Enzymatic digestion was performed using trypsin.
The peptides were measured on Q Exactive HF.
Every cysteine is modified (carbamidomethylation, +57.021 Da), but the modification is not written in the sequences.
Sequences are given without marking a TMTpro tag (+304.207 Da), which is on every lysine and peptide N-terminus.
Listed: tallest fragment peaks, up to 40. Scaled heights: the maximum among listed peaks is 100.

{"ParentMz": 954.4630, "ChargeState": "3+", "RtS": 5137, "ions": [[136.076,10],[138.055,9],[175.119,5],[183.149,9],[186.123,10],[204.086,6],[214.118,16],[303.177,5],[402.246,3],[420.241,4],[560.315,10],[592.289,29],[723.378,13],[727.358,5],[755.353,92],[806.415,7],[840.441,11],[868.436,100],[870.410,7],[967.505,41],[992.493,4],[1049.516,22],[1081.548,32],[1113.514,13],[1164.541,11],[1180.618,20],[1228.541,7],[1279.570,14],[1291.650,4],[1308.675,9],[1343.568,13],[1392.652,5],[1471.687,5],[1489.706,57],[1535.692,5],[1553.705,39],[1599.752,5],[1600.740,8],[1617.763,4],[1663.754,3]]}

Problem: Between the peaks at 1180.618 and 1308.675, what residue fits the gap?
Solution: Here the gap is 128.057, a match for glutamine (Q) with its residue mass of 128.059.

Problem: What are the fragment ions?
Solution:
175.119 y1
303.177 y2
402.246 y3
560.315 y5
723.378 y6
870.410 y7
1113.514 y9
1228.541 y10
1343.568 y11
1553.705 y13
420.241 b1
592.289 b3
755.353 b4
868.436 b5
967.505 b6
1081.548 b7
1180.618 b8
1308.675 b9
806.415 y7-CH4SO
992.493 y8-CH4SO
1049.516 y9-CH4SO
1164.541 y10-CH4SO
1279.570 y11-CH4SO
1392.652 y12-CH4SO
1489.706 y13-CH4SO
1535.692 y13-H2O
1617.763 y14-CH4SO
1663.754 y14-H2O
1291.650 b9-NH3
727.358 a4
840.441 a5
186.123 internal-VN-CO
214.118 internal-VN
136.076 imm Y

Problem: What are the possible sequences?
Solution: DGDYIVNVQPIDDGWM[Oxidation]YGTVQR, probability 99%